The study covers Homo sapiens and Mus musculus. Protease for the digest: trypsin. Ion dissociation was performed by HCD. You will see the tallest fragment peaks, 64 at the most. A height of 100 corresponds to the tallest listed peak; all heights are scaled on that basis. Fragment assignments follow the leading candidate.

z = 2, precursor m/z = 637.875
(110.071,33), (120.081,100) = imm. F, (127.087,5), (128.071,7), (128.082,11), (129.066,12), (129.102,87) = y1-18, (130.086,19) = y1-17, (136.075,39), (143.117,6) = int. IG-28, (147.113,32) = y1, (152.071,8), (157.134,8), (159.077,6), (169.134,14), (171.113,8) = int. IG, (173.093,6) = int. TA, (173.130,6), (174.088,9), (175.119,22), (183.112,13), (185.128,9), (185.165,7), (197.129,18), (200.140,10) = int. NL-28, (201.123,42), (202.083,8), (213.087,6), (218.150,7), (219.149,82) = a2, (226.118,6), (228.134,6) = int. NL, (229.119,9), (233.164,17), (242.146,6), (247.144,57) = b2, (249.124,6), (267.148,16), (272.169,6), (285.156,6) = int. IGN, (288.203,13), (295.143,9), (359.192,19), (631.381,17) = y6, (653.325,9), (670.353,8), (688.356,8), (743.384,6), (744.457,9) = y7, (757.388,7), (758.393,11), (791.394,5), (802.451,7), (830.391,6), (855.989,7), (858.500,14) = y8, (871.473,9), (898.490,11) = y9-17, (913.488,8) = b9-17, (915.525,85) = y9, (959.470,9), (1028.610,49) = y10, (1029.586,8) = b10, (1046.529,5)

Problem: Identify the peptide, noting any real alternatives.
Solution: VFIGNLNTAVVK (prob. 99%)